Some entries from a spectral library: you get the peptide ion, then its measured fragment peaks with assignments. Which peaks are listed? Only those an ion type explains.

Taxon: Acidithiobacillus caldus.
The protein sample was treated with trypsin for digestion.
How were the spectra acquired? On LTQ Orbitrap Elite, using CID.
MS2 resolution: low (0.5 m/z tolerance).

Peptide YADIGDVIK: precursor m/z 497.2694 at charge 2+
207.2 <13> <a2>
235.3 <13> <b2>
350.2 <11> <b3>
435.2 <11> <a4>
463.2 <5> <b4>
474.3 <7> <y4>
488.2 <100> <p-H2O^2>
531.4 <21> <y5>
532.4 <3> <y5 isotope>
644.4 <8> <y6>
734.4 <18> <b7>
759.5 <46> <y7>
760.4 <7> <y7 isotope>
819.4 <10> <a8>
847.4 <3> <b8>
Posterior probability: 99%

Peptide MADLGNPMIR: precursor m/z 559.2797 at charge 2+
318.1 <10> <b3>
403.2 <7> <a4>
431.2 <6> <b4>
488.3 <8> <b5>
516.4 <16> <y4>
517.4 <4> <y4 isotope>
550.1 <100> <p-H2O^2>
602.4 <7> <b6>
687.4 <23> <y6>
688.4 <6> <y6 isotope>
800.5 <4> <y7>
Posterior probability: 98%

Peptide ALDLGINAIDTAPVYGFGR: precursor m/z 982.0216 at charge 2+
436.2 <18> <y4>
555.4 <8> <a6>
583.4 <12> <b6>
599.3 <21> <y5>
698.4 <13> <y6>
750.4 <8> <b8-H2O>
768.3 <26> <b8>
769.5 <14> <b8 isotope>
795.5 <89> <y7>
866.5 <31> <y8>
881.6 <31> <b9>
950.5 <8> <y9-NH3>
967.6 <28> <y9>
968.5 <30> <a10>
973.1 <11> <p-H2O^2>
974.0 <100> <p-NH3^2>
1064.5 <9> <y10-H2O>
1082.6 <43> <y10>
1097.6 <12> <b11>
1098.5 <10> <b11 isotope>
1151.7 <19> <b12-NH3>
1152.6 <9> <b12-NH3 isotope>
1168.6 <28> <b12>
1195.7 <25> <y11>
1266.6 <13> <y12>
1380.7 <15> <y13>
Posterior probability: 99%